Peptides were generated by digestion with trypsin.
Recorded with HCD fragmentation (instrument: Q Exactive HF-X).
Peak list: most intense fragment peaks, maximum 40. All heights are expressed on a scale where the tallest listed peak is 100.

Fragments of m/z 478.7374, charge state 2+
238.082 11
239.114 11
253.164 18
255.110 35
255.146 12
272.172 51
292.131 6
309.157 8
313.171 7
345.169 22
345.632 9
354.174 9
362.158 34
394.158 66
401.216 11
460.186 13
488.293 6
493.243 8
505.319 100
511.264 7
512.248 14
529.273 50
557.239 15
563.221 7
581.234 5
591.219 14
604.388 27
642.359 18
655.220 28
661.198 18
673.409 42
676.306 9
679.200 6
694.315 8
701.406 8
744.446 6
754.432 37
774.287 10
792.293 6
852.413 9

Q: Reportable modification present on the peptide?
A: Yes, it is modified: phosphorylation on S3 and a heavy SILAC label on R8.

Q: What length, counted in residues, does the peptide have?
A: 8 residues long.

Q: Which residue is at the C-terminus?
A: Arginine, symbol R.

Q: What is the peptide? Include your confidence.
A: NAS[Phospho]VPNLR[Label:13C(6)]
Assignment confidence: almost certain, 99%
Competing matches: none

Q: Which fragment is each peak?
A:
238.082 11 n/a
239.114 11 n/a
253.164 18 y4++
255.110 35 b3-H3PO4
255.146 12 n/a
272.172 51 n/a
292.131 6 n/a
309.157 8 n/a
313.171 7 n/a
345.169 22 n/a
345.632 9 n/a
354.174 9 b4-H3PO4
362.158 34 n/a
394.158 66 n/a
401.216 11 n/a
460.186 13 n/a
488.293 6 y4-NH3
493.243 8 n/a
505.319 100 y4
511.264 7 n/a
512.248 14 n/a
529.273 50 n/a
557.239 15 n/a
563.221 7 n/a
581.234 5 n/a
591.219 14 n/a
604.388 27 y5
642.359 18 n/a
655.220 28 n/a
661.198 18 n/a
673.409 42 y6-H3PO4
676.306 9 n/a
679.200 6 n/a
694.315 8 n/a
701.406 8 n/a
744.446 6 y7-H3PO4
754.432 37 n/a
774.287 10 n/a
792.293 6 n/a
852.413 9 n/a

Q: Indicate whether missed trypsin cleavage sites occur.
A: Missed cleavages: none.